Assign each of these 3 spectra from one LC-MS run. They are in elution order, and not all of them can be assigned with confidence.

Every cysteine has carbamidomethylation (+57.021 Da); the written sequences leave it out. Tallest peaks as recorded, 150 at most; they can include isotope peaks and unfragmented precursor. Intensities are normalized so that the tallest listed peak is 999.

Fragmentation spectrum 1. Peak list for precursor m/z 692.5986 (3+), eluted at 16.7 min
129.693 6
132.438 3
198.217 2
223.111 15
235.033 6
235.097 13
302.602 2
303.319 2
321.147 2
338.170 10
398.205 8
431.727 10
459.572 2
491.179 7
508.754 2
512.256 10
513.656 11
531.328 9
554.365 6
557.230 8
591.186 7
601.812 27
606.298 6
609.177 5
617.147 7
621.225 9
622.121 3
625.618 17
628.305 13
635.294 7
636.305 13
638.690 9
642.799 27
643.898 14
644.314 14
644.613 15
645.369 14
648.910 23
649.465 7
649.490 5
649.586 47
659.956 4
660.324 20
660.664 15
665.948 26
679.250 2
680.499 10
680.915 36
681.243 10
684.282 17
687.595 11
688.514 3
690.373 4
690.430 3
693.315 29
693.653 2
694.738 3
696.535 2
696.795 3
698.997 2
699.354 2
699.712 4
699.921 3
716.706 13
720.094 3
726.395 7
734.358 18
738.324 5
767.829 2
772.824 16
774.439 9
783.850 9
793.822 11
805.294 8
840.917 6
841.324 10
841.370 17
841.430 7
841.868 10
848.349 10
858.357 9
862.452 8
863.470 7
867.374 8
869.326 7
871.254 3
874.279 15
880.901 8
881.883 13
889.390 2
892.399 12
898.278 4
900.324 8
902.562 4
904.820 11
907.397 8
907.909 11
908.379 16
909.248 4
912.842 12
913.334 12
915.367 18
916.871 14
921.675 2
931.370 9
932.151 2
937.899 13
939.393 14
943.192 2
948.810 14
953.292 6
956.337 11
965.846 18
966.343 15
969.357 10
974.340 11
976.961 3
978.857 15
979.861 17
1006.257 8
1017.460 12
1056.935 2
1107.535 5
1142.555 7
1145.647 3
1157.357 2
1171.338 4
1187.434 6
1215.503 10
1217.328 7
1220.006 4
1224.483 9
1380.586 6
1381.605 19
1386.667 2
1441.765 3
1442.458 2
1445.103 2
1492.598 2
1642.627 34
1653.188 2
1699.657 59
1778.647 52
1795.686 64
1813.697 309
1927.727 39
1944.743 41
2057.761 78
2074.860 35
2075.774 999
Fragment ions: a2 at 235.097; b5 at 491.179; y4 at 531.328; y5 at 645.369; y13-H2O++ at 841.324; b7 at 871.254; b15-H2O++ at 956.337; y12 at 1642.627; y13 at 1699.657; y14-H2O at 1795.686; y14 at 1813.697; y15-NH3 at 1927.727; y15 at 1944.743; p at 2075.774
Likeliest peptide: MMNGGHY[Phospho]TY[Phospho]SENRVEK
Confidence: favoured
Lower-ranked matches: none close

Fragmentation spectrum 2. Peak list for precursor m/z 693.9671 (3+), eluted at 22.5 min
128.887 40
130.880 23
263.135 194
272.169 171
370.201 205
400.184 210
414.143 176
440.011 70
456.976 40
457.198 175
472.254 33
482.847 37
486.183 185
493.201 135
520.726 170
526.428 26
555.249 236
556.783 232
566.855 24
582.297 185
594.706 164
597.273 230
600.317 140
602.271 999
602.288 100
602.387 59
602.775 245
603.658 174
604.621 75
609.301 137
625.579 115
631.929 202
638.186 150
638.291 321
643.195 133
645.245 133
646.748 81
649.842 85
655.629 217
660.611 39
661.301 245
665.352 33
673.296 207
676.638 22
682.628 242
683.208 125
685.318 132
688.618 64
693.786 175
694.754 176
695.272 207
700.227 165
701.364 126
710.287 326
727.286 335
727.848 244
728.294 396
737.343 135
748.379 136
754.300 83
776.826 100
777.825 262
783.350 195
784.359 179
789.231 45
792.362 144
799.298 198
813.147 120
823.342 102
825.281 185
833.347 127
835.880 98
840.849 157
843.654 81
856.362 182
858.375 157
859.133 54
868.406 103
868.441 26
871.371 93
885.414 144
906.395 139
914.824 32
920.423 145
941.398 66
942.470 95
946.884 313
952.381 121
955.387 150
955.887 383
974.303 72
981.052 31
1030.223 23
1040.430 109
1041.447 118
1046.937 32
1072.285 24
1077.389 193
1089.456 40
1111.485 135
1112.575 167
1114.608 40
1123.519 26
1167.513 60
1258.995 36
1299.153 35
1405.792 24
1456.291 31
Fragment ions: b4 at 400.184; int(Y[Phospho]VA) at 414.143; y9++ at 520.726; int(PARDD) at 555.249; y11-H3PO4++ at 556.783; y11-NH3++ at 597.273; b6-H2O at 609.301; p-H3PO4+++ at 661.301; y6 at 701.364; y12++ at 727.286; y13-H3PO4++ at 727.848; y13++ at 776.826; y14++ at 840.849; y16-H3PO4++ at 906.395; y9-H3PO4 at 942.470; y16-NH3++ at 946.884; b8-NH3 at 952.381; y16++ at 955.387; b9 at 1040.430; y10 at 1111.485; y11-H3PO4 at 1112.575
Likeliest peptide: AVDNQVY[Phospho]VATAS[Phospho]PARDDK
Confidence: favoured
Lower-ranked matches: AVDNQVY[Phospho]VAT[Phospho]ASPARDDK, outside chance
The site of the modification is ambiguous.

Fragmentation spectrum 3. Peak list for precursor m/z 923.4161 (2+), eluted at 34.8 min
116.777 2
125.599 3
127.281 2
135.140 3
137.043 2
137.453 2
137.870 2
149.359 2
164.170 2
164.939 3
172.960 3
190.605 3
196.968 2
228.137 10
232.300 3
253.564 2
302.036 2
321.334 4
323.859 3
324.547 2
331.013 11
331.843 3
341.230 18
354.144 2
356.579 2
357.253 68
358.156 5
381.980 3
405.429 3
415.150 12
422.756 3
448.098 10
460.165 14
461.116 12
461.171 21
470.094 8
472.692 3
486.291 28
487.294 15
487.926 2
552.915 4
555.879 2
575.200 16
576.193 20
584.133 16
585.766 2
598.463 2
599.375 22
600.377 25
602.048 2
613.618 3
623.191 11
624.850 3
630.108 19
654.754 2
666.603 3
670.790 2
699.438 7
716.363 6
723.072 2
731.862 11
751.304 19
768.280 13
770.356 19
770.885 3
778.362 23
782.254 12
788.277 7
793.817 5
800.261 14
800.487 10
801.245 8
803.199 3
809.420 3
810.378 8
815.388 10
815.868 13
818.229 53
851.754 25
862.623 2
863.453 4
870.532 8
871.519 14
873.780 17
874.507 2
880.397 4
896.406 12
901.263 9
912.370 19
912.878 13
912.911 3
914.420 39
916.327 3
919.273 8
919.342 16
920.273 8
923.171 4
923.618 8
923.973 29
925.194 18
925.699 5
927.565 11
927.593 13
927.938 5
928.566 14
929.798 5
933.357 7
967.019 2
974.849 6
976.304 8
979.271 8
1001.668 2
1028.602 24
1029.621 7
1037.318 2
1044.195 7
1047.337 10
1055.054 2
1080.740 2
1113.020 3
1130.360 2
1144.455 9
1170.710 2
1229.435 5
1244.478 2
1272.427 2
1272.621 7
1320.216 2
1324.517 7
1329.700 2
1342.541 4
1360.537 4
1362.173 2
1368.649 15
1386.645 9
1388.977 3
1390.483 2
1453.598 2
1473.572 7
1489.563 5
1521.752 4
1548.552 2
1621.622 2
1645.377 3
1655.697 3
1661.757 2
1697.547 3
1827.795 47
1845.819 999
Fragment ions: y3 at 357.253; b5 at 460.165; y4 at 486.291; y4 isotope at 487.294; b6 at 575.200; y5 at 599.375; y14-NH3++ at 778.362; y15++ at 815.388; b7 at 818.229; y8 at 870.532; b8-H2O at 901.263; p-H2O++ at 914.420; b8 at 919.273; b8 isotope at 920.273; y9 at 927.565; b9 at 976.304; y10 at 1028.602; b10 at 1047.337; b11-H2O at 1130.360; b12-H2O at 1229.435; b13-H2O at 1342.541; b13 at 1360.537; y12-H2O at 1368.649; y12 at 1386.645; b14 at 1489.563; p at 1845.819
Likeliest peptide: SEGGEDY[Phospho]TGATVIEPLK
Confidence: probable
Lower-ranked matches: none close
Calculated monoisotopic mass: 1844.8081 Da

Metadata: The biological material was derived from Homo sapiens. Sample conditions: strain: HEK293T; material: cell lysate; extract: TiO2 phosphopeptide enrichment. Protein cleavage by trypsin.